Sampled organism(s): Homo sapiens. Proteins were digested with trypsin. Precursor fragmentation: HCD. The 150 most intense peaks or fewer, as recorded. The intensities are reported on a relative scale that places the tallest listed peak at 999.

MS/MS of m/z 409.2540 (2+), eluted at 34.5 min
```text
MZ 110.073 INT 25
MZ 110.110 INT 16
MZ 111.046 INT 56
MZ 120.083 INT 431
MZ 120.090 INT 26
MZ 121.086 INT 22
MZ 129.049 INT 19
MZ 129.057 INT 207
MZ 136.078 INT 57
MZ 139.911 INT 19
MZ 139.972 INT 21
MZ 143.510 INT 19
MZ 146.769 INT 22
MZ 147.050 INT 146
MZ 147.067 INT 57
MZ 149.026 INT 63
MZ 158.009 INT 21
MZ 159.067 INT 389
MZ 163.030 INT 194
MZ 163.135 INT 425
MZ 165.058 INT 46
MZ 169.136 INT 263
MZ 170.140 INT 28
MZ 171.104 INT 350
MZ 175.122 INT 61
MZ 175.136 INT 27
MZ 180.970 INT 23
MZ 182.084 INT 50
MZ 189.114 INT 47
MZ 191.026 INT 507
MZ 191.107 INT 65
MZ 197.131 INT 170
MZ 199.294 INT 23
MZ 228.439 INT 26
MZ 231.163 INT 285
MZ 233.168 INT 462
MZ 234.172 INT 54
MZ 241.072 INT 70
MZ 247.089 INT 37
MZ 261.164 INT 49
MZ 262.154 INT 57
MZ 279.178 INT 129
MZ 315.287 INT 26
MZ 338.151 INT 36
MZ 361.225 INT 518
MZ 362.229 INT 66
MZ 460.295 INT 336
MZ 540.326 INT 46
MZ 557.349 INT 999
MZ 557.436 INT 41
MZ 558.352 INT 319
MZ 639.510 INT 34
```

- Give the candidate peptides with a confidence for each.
  LFPVVSR
Confidence: 98%

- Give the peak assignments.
  175.122 is y1, 262.154 is y2, 361.225 is y3, 460.295 is y4, 557.349 is y5, 279.178 is y5++, 261.164 is b2, 540.326 is y5-NH3, 233.168 is a2, 169.136 is internal PV-CO, 197.131 is internal PV, 120.083 is Imm-F, 121.086 is Imm-F M+1, 170.140 is internal PV-CO M+1, 234.172 is a2 M+1, 362.229 is y3 M+1, 558.352 is y5 M+1

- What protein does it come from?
  Cytochrome P450 3A43 (CYP3A43, Q9HB55), residues 366 to 372.